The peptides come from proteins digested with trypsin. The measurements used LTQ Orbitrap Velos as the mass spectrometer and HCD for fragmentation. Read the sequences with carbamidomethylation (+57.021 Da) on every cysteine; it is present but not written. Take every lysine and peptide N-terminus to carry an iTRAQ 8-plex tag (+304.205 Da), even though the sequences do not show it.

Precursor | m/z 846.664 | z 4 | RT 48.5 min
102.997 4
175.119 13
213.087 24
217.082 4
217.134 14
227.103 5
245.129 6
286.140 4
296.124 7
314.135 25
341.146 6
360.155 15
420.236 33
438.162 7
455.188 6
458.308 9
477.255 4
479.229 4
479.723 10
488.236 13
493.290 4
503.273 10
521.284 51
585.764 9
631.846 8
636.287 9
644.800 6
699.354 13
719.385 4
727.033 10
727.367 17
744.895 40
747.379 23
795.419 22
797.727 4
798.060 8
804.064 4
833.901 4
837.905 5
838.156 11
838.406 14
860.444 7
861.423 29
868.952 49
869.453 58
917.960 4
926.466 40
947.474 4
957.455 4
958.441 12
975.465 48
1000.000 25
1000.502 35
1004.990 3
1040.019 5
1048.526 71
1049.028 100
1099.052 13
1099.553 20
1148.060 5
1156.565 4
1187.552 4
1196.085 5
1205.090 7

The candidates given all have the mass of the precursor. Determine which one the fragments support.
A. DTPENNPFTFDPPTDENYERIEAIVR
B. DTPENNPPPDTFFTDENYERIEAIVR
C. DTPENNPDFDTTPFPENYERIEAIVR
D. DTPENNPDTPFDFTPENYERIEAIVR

D
Matches among the b and y ions: 11 for A, 11 for B, 14 for C and 20 for D.

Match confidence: 0.99
Matched peaks: 1049.028 -> y17++ isotope, 1048.526 -> y17++, 869.453 -> y14++ isotope, 521.284 -> b2, 868.952 -> y14++, 975.465 -> b6, 926.466 -> y15++, 744.895 -> y12++, 1000.502 -> y16++ isotope, 420.236 -> b1, 861.423 -> b5, 314.135 -> internal PDT, 1000.000 -> y16++, 213.087 -> internal PD, 747.379 -> b4, 795.419 -> y13++, 1099.553 -> y18++ isotope, 360.155 -> internal PFD, 217.134 -> internal PF-CO, 1099.052 -> y18++, 175.119 -> y1, 699.354 -> y17+++, 958.441 -> b6-NH3, 503.273 -> b2-H2O, 458.308 -> y4, 631.846 -> y10++, 1205.090 -> y20++, 860.444 -> y14-NH3++, 296.124 -> internal PDT-H2O, 341.146 -> internal PEN, 245.129 -> internal PF, 455.188 -> internal PENN, 1040.019 -> y17-NH3++, 1148.060 -> y19-NH3++, 1196.085 -> y20-H2O++, 227.103 -> internal PE, 217.082 -> internal DT, 493.290 -> y8++, 1187.552 -> b8, 957.455 -> b6-H2O, 947.474 -> a6, 1156.565 -> y19++, 719.385 -> a4, 917.960 -> y15-NH3++